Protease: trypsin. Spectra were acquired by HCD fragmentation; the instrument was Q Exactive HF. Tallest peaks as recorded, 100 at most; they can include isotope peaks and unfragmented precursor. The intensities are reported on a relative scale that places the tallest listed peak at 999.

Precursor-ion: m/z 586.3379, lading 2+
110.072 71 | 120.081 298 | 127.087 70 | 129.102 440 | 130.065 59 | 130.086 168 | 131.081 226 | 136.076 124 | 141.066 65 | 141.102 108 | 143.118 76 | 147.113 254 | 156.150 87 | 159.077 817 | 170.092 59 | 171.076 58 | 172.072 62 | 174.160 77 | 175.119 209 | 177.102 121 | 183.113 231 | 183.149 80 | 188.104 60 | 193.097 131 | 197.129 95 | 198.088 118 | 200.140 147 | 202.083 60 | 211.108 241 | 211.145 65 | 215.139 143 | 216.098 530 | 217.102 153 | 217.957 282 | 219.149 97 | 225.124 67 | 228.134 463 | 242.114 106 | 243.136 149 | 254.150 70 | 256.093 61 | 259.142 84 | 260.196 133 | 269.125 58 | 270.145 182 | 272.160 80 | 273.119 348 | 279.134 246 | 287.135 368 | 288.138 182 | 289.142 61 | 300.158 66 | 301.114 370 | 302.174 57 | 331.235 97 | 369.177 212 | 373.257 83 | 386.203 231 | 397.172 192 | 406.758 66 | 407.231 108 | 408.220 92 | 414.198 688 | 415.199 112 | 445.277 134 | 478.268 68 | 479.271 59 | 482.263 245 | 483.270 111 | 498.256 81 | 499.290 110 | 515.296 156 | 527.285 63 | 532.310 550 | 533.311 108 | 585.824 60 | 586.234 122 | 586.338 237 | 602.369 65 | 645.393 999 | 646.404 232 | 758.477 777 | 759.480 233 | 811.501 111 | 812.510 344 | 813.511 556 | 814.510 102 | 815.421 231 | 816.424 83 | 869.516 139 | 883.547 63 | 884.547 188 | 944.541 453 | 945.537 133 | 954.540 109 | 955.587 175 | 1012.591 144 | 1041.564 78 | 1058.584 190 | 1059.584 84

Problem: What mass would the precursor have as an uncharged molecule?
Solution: Result 1170.661 Da; calc: (m/z − 1.00728) × 2.

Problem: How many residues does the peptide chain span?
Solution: Residues: 10.

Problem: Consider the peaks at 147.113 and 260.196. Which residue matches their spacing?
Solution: The two peaks differ by 113.083; this matches leucine or isoleucine (L/I), residue mass 113.084.

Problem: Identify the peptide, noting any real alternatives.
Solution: INE[Carbamidomethyl]ILSNALK (fairly confident)

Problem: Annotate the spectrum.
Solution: y1-18 at 129.102, y1-17 at 130.086, y1 at 147.113, a2 at 200.140, b2-17 at 211.108, b2 at 228.134, y2 at 260.196, int(SNA) at 273.119, y3 at 331.235, a3 at 386.203, b3-17 at 397.172, b3 at 414.198, b3 isotope at 415.199, y4 at 445.277, a4 at 499.290, b4 at 527.285, y5 at 532.310, y5 isotope at 533.311, p(2+) at 586.338, y6 at 645.393, y7 at 758.477, y7 isotope at 759.480, y8 at 944.541, y8 isotope at 945.537, y9-17 at 1041.564, y9 at 1058.584, y9 isotope at 1059.584